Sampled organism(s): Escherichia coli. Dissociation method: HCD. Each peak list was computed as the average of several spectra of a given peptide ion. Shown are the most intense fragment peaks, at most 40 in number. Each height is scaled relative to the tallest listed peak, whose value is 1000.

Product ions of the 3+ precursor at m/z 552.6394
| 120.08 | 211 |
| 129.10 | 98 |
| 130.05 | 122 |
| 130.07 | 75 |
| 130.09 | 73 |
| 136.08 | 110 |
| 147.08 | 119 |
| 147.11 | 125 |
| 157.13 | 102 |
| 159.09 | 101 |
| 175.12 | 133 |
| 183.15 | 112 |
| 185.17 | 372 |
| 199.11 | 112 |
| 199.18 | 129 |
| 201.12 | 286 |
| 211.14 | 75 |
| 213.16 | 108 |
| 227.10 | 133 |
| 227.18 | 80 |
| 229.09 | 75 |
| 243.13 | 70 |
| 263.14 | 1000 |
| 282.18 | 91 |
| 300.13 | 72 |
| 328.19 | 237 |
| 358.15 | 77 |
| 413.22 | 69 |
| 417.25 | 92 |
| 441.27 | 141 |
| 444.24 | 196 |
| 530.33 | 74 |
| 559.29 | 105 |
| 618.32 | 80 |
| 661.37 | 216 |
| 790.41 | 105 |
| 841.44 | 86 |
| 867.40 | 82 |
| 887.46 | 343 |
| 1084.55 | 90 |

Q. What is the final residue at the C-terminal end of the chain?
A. That is lysine (K).

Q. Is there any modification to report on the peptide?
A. Negative.

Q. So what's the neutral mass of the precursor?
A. Take the m/z, subtract 1.00728, multiply what remains by 3, and you get 1654.896 Da.

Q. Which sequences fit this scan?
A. VLDLINTPEMLNGVK
Estimated confidence: 99%

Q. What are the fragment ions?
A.
129.10 → y1-H2O
130.09 → y1-NH3
147.11 → y1
185.17 → a2
213.16 → b2
328.19 → b3
358.15 → int(PEM)
417.25 → y4
441.27 → b4
444.24 → y8²⁺
530.33 → y5
661.37 → y6
790.41 → y7
887.46 → y8
1084.55 → y10-H2O